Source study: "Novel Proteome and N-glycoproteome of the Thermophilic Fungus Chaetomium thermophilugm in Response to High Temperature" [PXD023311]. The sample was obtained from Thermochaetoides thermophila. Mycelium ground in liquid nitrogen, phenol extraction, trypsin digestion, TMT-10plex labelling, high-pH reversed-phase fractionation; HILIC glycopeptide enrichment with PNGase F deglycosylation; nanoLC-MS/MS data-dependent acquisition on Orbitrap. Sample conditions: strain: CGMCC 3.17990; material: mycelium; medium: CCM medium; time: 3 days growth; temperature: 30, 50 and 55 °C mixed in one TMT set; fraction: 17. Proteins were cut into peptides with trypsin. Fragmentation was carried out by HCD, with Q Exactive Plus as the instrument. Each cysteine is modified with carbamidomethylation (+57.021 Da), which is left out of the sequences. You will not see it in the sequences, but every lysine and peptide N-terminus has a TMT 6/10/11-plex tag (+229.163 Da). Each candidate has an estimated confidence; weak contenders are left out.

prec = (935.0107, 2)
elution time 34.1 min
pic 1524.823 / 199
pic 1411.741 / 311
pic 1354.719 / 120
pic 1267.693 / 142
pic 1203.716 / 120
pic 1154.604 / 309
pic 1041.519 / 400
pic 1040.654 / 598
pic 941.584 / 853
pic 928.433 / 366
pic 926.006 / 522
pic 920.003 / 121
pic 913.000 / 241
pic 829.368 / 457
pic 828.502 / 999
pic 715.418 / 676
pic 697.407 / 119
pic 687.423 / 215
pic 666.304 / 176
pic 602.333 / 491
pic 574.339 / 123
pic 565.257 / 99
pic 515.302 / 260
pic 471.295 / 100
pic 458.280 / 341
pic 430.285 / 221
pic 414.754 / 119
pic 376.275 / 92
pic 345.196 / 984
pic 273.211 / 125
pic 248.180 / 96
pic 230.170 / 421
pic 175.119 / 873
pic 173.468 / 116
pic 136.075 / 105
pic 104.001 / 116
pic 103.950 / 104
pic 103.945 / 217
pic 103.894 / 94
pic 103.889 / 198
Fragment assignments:
* 175.119 = y1+
* 565.257 = y5+
* 666.304 = y6+
* 829.368 = y7+
* 928.433 = y8+
* 1041.519 = y9+
* 1154.604 = y10+
* 1267.693 = y11+
* 1354.719 = y12+
* 1411.741 = y13+
* 1524.823 = y14+
* 345.196 = b1+
* 458.280 = b2+
* 515.302 = b3+
* 602.333 = b4+
* 715.418 = b5+
* 828.502 = b6+
* 941.584 = b7+
* 1040.654 = b8+
* 1203.716 = b9+
* 697.407 = b5-H2O+
* 430.285 = a2+
* 574.339 = a4+
* 687.423 = a5+
* 926.006 = precursor-H2O++
* 136.075 = imm(Y)
* 230.170 = intact tag
Best candidate: DLGSLLLVYTSTSDR 99%
PTMs: only the fixed ones; Formula: C79[13C]4H138N19[15N]O28; Calculated monoisotopic mass: 1868.0094 Da; Bond coverage: 11 of 14; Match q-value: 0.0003; Species: Chaetomium thermophilum; Residues whose order the peaks leave open: S11-D14